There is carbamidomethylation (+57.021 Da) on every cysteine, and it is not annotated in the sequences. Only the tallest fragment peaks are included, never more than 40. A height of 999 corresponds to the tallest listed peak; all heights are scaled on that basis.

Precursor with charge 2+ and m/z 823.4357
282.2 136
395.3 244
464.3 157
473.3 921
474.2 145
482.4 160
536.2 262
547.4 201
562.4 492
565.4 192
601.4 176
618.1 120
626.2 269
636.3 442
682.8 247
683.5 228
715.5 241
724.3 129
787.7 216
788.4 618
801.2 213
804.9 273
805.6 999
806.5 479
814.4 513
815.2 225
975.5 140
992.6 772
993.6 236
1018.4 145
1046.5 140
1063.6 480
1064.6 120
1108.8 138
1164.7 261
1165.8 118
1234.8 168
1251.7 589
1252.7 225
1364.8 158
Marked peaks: y4+ at 473.3, y5+ at 601.4, y6+ at 715.5, y8+ at 992.6, y9+ at 1063.6, y10+ at 1164.7, y11+ at 1251.7, y12+ at 1364.8, b3+ at 282.2, b4+ at 395.3, b5+ at 482.4, y8-NH3+ at 975.5, y9-NH3+ at 1046.5, b5-H2O+ at 464.3, b6-H2O+ at 565.4, precursor-H2O++ at 814.4, y4+ iso1 at 474.2, y8+ iso1 at 993.6, y9+ iso1 at 1064.6, y10+ iso1 at 1165.8, y11+ iso1 at 1252.7
Sequence: (+26.02)-VGVLSTAYNNKPNSR
Reliability: 85%
Close rivals: none found
Monoisotopic mass: 1644.8584 Da; Intensity explained: 51%; Cleavages seen: 8 of 14; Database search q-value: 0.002; Protein match: Pyridoxamine 5'-phosphate oxidase N-terminal domain-containing protein (NWMN_2282, A0A0H3KET0); Neutral mass: 1644.857 Da; Residues whose order the peaks leave open: V1-V3, Y8-N9, P12-R15

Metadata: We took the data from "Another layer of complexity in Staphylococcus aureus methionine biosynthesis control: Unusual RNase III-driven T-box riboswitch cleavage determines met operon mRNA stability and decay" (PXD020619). The sample was obtained from Staphylococcus aureus subsp. aureus str. Newman. Experimental condition: strain: Newman; material: cells; medium: chemically defined medium without methionine; treatment: methionine addition after methionine deprivation; dose: 10 mM methionine. Peptides were produced with trypsin as the protease. Fragment masses are of low resolution, good to about 0.5 m/z.